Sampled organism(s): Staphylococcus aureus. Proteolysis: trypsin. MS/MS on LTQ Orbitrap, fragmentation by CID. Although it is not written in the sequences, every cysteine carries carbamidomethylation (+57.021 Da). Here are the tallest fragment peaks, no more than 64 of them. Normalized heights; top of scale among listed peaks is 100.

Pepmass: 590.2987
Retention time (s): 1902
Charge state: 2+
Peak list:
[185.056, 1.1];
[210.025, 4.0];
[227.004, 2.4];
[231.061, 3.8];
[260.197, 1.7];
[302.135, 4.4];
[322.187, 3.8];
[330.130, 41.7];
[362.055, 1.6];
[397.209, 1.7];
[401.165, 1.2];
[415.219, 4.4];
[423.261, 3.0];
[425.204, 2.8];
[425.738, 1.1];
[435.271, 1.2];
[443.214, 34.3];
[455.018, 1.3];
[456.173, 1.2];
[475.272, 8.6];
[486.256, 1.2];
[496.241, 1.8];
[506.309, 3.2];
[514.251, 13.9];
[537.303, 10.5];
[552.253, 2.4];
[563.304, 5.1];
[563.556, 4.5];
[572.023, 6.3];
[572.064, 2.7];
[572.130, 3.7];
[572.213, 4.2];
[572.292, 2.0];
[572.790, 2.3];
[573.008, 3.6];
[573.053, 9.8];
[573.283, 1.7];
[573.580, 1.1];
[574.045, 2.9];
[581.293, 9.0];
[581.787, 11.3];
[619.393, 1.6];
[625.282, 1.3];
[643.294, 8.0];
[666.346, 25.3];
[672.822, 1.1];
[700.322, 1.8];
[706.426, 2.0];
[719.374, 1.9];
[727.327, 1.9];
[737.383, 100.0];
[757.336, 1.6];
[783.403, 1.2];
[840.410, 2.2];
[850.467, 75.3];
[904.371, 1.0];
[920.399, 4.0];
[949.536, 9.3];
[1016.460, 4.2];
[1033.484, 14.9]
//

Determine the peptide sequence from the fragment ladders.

Converting the precursor at m/z 590.2987 (2+) to neutral mass gives 1178.583 Da.

y ladder from the C-terminus, baseline water + proton = 19.018:
y2 260.197: +241.179 = perhaps K + L/I (order unknown)
y3 423.261: +163.064 = Y
y4 537.303: +114.042 = N
y5 666.346: +129.043 = E
y6 737.383: +71.037 = A
y7 850.467: +113.084 = L/I
y8 949.536: +99.069 = V
Last y ion to whole peptide (MH+): 230.05 = maybe D + D

With a proton (1.007) as the starting point, the b ladder from the N-terminus reads:
b2 231.061: +230.054 = maybe D + D
b3 330.130: +99.069 = V
b4 443.214: +113.084 = L/I
b5 514.251: +71.037 = A
b6 643.294: +129.043 = E
b7 757.336: +114.042 = N
b8 920.399: +163.063 = Y
b9 1033.484: +113.085 = L/I
From the last b ion up to MH+ less water: 128.10 = K

These steps get as far as {230.054}VLAENYLK, leaving the gaps open. L = Leu or Ile.

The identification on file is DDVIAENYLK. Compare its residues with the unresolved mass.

DD weighs 230.054, for the gap of 230.054.
Peptide mass: 1178.582 Da (calculated).

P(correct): 0.99
Labelled peaks: b2 = 231.061, y2 = 260.197, a3 = 302.135, b3 = 330.130, a4 = 415.219, y3 = 423.261, b4-H2O = 425.204, y7 2+ = 425.738, b4 = 443.214, y8 2+ = 475.272, a5 = 486.256, b5-H2O = 496.241, b5 = 514.251, y4 = 537.303, prec-H2O 2+ = 581.293, prec-NH3 2+ = 581.787, b6-H2O = 625.282, b6 = 643.294, y5 = 666.346, y6-H2O = 719.374, y6 = 737.383, b7 = 757.336, y7 = 850.467, b8 = 920.399, y8 = 949.536, b9-NH3 = 1016.460, b9 = 1033.484